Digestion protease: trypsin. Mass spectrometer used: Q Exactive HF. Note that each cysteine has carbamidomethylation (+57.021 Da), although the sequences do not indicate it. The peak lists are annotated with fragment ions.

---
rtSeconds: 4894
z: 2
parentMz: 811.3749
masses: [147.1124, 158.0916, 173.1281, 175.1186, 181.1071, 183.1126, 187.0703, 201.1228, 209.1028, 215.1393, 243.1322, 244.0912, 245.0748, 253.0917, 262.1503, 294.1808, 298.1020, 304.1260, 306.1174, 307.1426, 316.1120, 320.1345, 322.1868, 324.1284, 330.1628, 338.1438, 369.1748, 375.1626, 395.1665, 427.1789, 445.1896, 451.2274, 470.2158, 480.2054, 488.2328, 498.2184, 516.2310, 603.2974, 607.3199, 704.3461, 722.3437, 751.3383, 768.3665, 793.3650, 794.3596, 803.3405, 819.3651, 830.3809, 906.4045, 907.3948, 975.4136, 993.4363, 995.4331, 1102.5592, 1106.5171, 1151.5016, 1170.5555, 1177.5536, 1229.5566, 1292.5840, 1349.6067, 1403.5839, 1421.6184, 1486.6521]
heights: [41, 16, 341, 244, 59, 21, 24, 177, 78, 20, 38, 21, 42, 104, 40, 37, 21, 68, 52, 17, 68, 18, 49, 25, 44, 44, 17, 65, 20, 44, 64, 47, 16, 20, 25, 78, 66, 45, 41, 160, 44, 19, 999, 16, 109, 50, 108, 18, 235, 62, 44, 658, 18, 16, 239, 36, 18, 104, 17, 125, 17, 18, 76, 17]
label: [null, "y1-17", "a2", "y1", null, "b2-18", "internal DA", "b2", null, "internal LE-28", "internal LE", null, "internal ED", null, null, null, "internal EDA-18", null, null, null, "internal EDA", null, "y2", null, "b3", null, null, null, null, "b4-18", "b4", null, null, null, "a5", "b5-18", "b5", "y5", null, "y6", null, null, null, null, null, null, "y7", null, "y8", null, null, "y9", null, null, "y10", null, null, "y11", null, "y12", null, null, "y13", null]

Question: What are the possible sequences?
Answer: SLEDALSSDTSGHFR
Posterior probability: 99%
Other contenders: none

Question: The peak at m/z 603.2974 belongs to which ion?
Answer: You are looking at y5 at m/z 603.2974, which corresponds to the last 5 residues (SGHFR), charge 1+.

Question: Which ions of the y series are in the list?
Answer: y1, y2, y5, y6, y7, y8, y9, y10, y11, y12 and y13.

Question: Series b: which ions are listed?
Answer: b2, b3, b4 and b5.

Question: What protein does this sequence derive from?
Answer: Annexin A6 (ANXA6, P08133), residues 484 to 498.